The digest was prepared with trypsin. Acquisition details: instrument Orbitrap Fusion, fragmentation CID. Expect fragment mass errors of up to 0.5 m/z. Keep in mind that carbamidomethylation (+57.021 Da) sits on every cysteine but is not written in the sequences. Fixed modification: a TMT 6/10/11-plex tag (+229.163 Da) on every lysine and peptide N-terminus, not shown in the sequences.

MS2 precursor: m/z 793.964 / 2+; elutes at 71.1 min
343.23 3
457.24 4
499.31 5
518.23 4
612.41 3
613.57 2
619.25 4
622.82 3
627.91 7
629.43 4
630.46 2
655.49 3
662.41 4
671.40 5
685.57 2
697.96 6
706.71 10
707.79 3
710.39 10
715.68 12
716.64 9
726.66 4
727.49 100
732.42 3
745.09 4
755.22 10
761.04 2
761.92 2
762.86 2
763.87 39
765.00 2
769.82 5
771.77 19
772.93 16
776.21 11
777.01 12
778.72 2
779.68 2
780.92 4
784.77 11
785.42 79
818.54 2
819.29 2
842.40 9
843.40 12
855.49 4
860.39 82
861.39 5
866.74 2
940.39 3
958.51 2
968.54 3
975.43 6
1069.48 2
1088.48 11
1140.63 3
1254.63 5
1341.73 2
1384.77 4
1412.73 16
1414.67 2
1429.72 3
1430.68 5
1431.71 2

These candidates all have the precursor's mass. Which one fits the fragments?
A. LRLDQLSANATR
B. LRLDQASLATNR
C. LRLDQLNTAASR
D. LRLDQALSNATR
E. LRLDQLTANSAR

The answer is LRLDQLTANSAR, option E. The counts of b and y ions that match are 14 for A, 12 for B, 16 for C, 12 for D and 21 for E.

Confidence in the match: 0.99
Peak assignments:
343.23	b1
499.31	b2
518.23	y5
612.41	b3
619.25	y6
622.82	y11++
710.39	b4-NH3
727.49	b4
732.42	y7
784.77	p-H2O++
842.40	y8-H2O
843.40	y8-NH3
855.49	b5
860.39	y8
861.39	y8 isotope
968.54	b6
975.43	y9
1069.48	b7
1088.48	y10
1140.63	b8
1254.63	b9
1341.73	b10
1384.77	a11
1412.73	b11